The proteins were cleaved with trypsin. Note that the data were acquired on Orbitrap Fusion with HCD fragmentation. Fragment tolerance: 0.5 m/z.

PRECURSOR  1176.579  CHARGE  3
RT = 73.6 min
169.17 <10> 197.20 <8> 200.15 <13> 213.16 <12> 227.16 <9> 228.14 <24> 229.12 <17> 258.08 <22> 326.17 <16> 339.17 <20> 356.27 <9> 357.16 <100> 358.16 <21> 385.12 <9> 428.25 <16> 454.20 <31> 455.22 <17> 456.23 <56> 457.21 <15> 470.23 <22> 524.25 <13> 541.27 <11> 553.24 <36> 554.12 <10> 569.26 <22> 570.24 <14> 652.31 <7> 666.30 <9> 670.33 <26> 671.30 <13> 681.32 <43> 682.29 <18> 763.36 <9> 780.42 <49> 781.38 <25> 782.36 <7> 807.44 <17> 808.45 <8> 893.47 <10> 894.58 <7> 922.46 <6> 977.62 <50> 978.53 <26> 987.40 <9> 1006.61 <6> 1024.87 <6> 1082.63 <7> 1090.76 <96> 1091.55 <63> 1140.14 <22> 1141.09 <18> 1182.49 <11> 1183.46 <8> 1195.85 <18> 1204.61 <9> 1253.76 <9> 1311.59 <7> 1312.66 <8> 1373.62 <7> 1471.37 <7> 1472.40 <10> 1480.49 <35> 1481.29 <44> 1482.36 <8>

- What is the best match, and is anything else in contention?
  - VEQVLPVEQVQVPEPESSELEMEDHPVAQQK (99%)

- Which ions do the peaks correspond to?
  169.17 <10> [n/a] 197.20 <8> [n/a] 200.15 <13> [n/a] 213.16 <12> [n/a] 227.16 <9> [n/a] 228.14 <24> [n/a] 229.12 <17> [n/a] 258.08 <22> [y2-17] 326.17 <16> [n/a] 339.17 <20> [b3-18] 356.27 <9> [n/a] 357.16 <100> [b3] 358.16 <21> [b3+i] 385.12 <9> [y3-18] 428.25 <16> [a4] 454.20 <31> [n/a] 455.22 <17> [n/a] 456.23 <56> [b4] 457.21 <15> [b4+i] 470.23 <22> [n/a] 524.25 <13> [n/a] 541.27 <11> [a5] 553.24 <36> [n/a] 554.12 <10> [n/a] 569.26 <22> [b5] 570.24 <14> [n/a] 652.31 <7> [n/a] 666.30 <9> [b6] 670.33 <26> [y6] 671.30 <13> [y6+i] 681.32 <43> [n/a] 682.29 <18> [n/a] 763.36 <9> [n/a] 780.42 <49> [n/a] 781.38 <25> [n/a] 782.36 <7> [n/a] 807.44 <17> [y7] 808.45 <8> [y7+i] 893.47 <10> [n/a] 894.58 <7> [n/a] 922.46 <6> [y8] 977.62 <50> [y17(2+)] 978.53 <26> [n/a] 987.40 <9> [y26(3+)] 1006.61 <6> [n/a] 1024.87 <6> [y27(3+)] 1082.63 <7> [n/a] 1090.76 <96> [y19(2+)] 1091.55 <63> [n/a] 1140.14 <22> [y20(2+)] 1141.09 <18> [n/a] 1182.49 <11> [y10] 1183.46 <8> [y10+i] 1195.85 <18> [n/a] 1204.61 <9> [n/a] 1253.76 <9> [y22(2+)] 1311.59 <7> [y11] 1312.66 <8> [n/a] 1373.62 <7> [n/a] 1471.37 <7> [y26-18(2+)] 1472.40 <10> [n/a] 1480.49 <35> [y26(2+)] 1481.29 <44> [n/a] 1482.36 <8> [n/a]

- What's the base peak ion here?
  The identity of the m/z 357.16 peak is b3: the first 3 residues (VEQ), charge 1+.

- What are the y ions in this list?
  y6, y7, y8, y10, y11, y17, y19, y20, y22, y26 and y27.

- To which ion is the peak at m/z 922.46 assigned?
  For m/z 922.46, the assignment is y8: the last 8 residues (DHPVAQQK), charge 1+.

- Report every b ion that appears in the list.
  b3, b4, b5 and b6.